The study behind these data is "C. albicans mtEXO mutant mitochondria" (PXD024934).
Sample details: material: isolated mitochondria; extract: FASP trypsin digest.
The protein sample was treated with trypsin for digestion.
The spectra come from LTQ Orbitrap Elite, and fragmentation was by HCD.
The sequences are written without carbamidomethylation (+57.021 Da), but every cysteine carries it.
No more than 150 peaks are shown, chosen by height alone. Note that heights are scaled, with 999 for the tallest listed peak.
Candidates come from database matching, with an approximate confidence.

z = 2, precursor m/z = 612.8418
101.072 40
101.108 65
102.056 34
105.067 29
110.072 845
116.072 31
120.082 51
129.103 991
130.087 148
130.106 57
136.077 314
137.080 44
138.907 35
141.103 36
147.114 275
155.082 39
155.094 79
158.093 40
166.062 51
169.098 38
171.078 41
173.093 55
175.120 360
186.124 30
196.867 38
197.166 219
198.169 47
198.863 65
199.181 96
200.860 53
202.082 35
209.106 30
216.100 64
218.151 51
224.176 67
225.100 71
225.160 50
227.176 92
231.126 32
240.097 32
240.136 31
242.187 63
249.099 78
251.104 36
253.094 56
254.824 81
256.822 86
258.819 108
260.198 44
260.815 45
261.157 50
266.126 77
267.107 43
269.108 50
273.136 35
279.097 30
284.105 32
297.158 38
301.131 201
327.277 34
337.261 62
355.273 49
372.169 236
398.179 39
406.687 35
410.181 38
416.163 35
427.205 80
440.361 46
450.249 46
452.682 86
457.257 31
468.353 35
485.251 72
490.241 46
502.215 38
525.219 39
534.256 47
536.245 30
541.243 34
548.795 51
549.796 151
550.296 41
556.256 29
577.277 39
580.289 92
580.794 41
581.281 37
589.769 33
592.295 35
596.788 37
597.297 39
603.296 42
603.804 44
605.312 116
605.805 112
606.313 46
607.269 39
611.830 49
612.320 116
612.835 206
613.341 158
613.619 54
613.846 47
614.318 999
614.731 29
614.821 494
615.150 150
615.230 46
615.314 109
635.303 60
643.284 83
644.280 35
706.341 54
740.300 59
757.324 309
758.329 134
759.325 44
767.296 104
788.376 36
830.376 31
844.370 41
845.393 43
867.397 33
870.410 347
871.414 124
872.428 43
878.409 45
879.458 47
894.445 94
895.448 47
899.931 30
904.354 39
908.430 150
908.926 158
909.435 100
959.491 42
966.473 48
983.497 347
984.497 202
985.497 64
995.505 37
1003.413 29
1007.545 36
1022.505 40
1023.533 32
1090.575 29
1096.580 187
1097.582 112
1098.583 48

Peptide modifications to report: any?
No modification to report.

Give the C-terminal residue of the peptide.
It is arginine (R).

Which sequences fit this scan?
KLLINSEHDR (prob. 99%)

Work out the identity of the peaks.
a1 at 101.108; Imm-E at 102.056; Imm-H at 110.072; y1-NH3 at 158.093; y1 at 175.120; b2-H2O at 224.176; b2-NH3 at 225.160; b2 at 242.187; a3 at 327.277; b3-H2O at 337.261; b3 at 355.273; y3-NH3 at 410.181; y3 at 427.205; a4 at 440.361; b4 at 468.353; y9²⁺ at 548.795; y4 at 556.256; y5 at 643.284; y6-NH3 at 740.300; y6 at 757.324; y6 M+1 at 758.329; y7 at 870.410; y7 M+1 at 871.414; y8-NH3 at 966.473; y8 at 983.497; y8 M+1 at 984.497; y8 M+2 at 985.497; y9 at 1096.580; y9 M+1 at 1097.582; y9 M+2 at 1098.583

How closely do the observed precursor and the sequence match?
Compared with the calculated m/z (612.8384), the error amounts to +5.6 ppm.